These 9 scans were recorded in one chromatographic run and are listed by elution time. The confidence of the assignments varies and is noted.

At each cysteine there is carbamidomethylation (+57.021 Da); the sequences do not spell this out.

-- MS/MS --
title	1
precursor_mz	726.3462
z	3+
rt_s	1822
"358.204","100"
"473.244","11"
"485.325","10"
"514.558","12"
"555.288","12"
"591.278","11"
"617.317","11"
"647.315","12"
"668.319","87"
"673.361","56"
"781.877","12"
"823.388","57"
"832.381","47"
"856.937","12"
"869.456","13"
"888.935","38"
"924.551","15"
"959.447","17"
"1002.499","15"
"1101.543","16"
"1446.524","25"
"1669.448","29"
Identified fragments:
m/z 358.20: y3+ +PNK
m/z 473.24: y4+ +D
m/z 959.45: y8+
m/z 1101.54: y10+ +AA
m/z 781.88: y14++
m/z 832.38: y15++ +T
m/z 888.94: y16++ +L
m/z 823.39: y15-H2O++
m/z 856.94: y16-CH4SO++
Proposed peptide: SSPELTNM[Oxidation]LSAAHSVYDPNK (fairly high)
Mods: oxidation on M8 | Elemental formula: C92H145N25O34S | Monoisotopic mass: 2176.0106 Da | Share of listed intensity explained: 50% | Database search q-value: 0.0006 | Residues the ladder does not order: S1-E4, N7-S10, H13-Y16, P18-K20

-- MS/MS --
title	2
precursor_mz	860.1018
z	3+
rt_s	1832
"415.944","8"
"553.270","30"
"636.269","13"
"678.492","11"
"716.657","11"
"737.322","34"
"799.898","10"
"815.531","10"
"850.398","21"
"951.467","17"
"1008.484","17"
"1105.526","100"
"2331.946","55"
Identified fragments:
m/z 636.27: y5+
m/z 737.32: y6+ +T
m/z 850.40: y7+ +L
m/z 951.47: y8+ +T
m/z 1008.48: y9+ +G
m/z 1105.53: y10+ +P
m/z 553.27: y10++
m/z 678.49: b6+
Proposed peptide: KPILLIHGEEDNNPGTLTMQSDR (fairly high)
Mods: none | Elemental formula: C109H180N32O38S | Monoisotopic mass: 2577.2857 Da | Share of listed intensity explained: 72% | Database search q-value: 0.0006 | Residues the ladder does not order: K1-I6, H7-N13, M19-R23

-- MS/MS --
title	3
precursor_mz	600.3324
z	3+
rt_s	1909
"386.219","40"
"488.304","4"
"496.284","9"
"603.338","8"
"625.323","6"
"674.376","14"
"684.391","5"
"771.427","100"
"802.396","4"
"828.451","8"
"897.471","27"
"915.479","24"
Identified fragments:
m/z 488.30: y4+
m/z 603.34: y5+ +D
m/z 674.38: y6+ +A
m/z 684.39: b6+
m/z 771.43: b7+ +S
m/z 386.22: b7++
m/z 828.45: b8+ +G
m/z 915.48: b9+ +S
m/z 897.47: b9-H2O+
m/z 625.32: internal PADVIE
Proposed peptide: IKLEAESGSLPADVIEK (fairly high)
Mods: none | Elemental formula: C79H135N19O28 | Monoisotopic mass: 1797.9724 Da | Share of listed intensity explained: 95% | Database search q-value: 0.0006 | Residues the ladder does not order: I1-E6, L10-P11, V14-K17

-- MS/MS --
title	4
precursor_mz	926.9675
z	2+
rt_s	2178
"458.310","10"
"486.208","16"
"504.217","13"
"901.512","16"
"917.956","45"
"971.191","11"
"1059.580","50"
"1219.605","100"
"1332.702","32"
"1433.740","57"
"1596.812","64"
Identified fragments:
m/z 458.31: y4+
m/z 901.51: y8+
m/z 1059.58: y10+ +SA
m/z 1219.61: y11+ +C
m/z 1332.70: y12+ +L
m/z 1433.74: y13+ +T
m/z 1596.81: y14+ +Y
m/z 504.22: b4-NH3+
m/z 917.96: p-H2O++
Proposed peptide: QQYTLCSASLQDIVAR (fairly high)
Mods: only the fixed ones | Elemental formula: C78H129N23O27S | Monoisotopic mass: 1851.9149 Da | Share of listed intensity explained: 94% | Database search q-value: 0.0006 | Residues the ladder does not order: S7-A8, S9-D12, I13-R16

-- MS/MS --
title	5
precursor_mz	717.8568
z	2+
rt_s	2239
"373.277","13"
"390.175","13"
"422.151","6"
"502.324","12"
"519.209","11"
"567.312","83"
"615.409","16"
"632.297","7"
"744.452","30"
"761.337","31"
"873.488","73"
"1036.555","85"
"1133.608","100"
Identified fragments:
m/z 373.28: y3+ +ILK
m/z 502.32: y4+ +E
m/z 615.41: y5+ +L
m/z 744.45: y6+ +E
m/z 873.49: y7+ +E
m/z 1036.56: y8+ +Y
m/z 1133.61: y9+ +P
m/z 567.31: y9++
m/z 519.21: internal EPYE
m/z 632.30: internal PYEEL
m/z 761.34: internal PYEELE
Proposed peptide: GDEPYEELEILK (high)
Mods: none | Elemental formula: C64H99N13O24 | Monoisotopic mass: 1433.6926 Da | Share of listed intensity explained: 96% | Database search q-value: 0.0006 | Residues the ladder does not order: G1-E3, I10-K12

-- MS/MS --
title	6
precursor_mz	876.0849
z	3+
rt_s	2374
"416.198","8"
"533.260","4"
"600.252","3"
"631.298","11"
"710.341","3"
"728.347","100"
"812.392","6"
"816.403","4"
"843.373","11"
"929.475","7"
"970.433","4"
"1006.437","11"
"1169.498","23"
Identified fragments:
m/z 631.30: y5+
m/z 728.35: y6+ +P
m/z 843.37: y7+ +D
m/z 1006.44: y8+ +Y
m/z 1169.50: y9+ +Y
m/z 929.48: b9+
m/z 710.34: y6-H2O+
Proposed peptide: FSVQAPGEIPFNGIYYDPPEEEK (fairly high)
Mods: none | Elemental formula: C122H172N26O39 | Monoisotopic mass: 2625.2275 Da | Share of listed intensity explained: 85% | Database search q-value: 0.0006 | Residues the ladder does not order: F1-I9, P10-I14, P19-K23

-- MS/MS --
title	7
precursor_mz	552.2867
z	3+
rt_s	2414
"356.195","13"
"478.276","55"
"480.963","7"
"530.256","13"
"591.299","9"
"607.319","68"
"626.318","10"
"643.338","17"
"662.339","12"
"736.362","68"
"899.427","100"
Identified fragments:
m/z 478.28: y4+
m/z 607.32: y5+ +E
m/z 736.36: y6+ +E
m/z 899.43: y7+ +Y
m/z 530.26: b5+
m/z 643.34: b6+ +L
m/z 626.32: b6-NH3+
m/z 356.20: internal LQN
Proposed peptide: SSLQNLLYEEGVFR (fairly high)
Mods: none | Elemental formula: C74H115N19O24 | Monoisotopic mass: 1653.8362 Da | Share of listed intensity explained: 93% | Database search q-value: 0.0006 | Residues the ladder does not order: S1-N5, G11-R14

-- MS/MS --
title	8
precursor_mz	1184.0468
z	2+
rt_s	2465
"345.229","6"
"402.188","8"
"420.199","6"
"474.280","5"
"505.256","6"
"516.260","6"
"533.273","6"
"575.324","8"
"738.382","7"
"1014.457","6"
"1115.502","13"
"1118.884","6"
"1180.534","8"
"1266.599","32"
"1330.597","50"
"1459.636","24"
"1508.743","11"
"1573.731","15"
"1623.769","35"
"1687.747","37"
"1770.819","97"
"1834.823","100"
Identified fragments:
m/z 345.23: y3+ +AVR
m/z 575.32: y5+ +TE
m/z 738.38: y6+ +Y
m/z 1014.46: y8+ +M[Oxidation]E
m/z 1115.50: y9+ +T
m/z 1330.60: y11+ +SQ
m/z 1459.64: y12+ +E
m/z 1687.75: y14+ +DL
m/z 1834.82: y15+ +F
m/z 533.27: b5+
m/z 1266.60: y11-CH4SO+
m/z 1770.82: y15-CH4SO+
Proposed peptide: GFSQIFDLESQTM[Oxidation]EYTEAVR (fairly high)
Mods: oxidation on M13 | Elemental formula: C103H155N25O37S | Monoisotopic mass: 2366.0736 Da | Share of listed intensity explained: 79% | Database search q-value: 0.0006 | Residues the ladder does not order: G1-I5, D7-L8, S10-Q11, M13-E14, T16-E17, A18-R20

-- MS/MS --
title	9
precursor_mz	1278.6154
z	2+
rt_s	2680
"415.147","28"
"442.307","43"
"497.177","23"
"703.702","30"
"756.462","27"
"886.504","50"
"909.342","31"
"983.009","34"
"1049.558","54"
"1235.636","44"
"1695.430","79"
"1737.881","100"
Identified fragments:
m/z 442.31: y4+
m/z 886.50: y9+
m/z 1049.56: y10+ +Y
m/z 1235.64: y11+ +W
m/z 1737.88: y15+
Proposed peptide: DANNADFANFLQWYSQAGTPVVK (low)

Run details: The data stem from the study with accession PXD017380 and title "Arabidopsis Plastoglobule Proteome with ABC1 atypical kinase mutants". Taxon: Arabidopsis thaliana. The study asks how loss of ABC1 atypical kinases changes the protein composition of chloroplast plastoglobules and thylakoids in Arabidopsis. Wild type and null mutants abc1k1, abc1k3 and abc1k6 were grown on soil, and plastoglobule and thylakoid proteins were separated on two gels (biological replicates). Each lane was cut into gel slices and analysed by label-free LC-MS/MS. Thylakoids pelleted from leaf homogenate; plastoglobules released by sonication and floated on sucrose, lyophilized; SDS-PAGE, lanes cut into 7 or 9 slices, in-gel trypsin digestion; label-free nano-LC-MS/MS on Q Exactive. The sample: strain: Col-0; time: 2.5 weeks growth; medium: soil, 16 hour photoperiod. The protease here was trypsin. MS instrument: Q Exactive.